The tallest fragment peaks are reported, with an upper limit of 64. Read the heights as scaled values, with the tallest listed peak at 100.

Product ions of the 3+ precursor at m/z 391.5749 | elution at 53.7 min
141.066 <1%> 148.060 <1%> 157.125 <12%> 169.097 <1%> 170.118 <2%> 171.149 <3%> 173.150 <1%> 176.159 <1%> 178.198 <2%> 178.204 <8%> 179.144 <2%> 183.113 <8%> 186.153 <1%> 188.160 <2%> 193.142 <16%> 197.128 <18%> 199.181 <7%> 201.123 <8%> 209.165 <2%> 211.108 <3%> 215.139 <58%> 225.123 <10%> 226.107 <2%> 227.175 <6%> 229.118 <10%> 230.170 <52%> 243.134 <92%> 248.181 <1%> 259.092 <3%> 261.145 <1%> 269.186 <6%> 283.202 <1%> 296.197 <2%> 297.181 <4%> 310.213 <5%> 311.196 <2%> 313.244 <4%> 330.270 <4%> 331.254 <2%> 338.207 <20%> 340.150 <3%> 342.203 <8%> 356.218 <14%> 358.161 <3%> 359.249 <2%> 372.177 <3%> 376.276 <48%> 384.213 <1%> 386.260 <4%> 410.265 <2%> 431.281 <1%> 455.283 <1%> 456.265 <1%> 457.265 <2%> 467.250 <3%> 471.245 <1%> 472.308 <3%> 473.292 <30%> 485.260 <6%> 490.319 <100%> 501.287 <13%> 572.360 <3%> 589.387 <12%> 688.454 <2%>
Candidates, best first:
1) ELLEVVNK[TMT6plex], very high
Modified residues: a TMT 6/10/11-plex tag on K8; Precursor mass error: +1.1 ppm; Cleavages seen: 6 of 7; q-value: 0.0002; Precursor neutral mass: 1171.703 Da
Labelled peaks:
mz,ion
199.18,internal LL-CO
201.12,internal EV-CO
211.11,internal EV-H2O
215.14,a2
225.12,b2-H2O
227.18,internal LL
229.12,internal EV
230.17,intact tag
243.13,b2
338.21,b3-H2O
342.20,internal LEV
356.22,b3
359.25,y1-NH3
376.28,y1
455.28,internal LLEV
457.27,a4
467.25,b4-H2O
472.31,y2-H2O
473.29,y2-NH3
485.26,b4
490.32,y2
572.36,y3-NH3
589.39,y3
688.45,y4

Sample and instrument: The sample analysed here came from Mus musculus. Recorded for this sample: run type: fraction series; material: liver; genotype: Hlcs floxed; time: 24 h fasted; tmt mix: eGFP-injected control and iCre-injected Hlcs liver knockout; fraction: 19. The enzyme used for digestion was trypsin. Instrument = Orbitrap Fusion Lumos; fragmentation = HCD.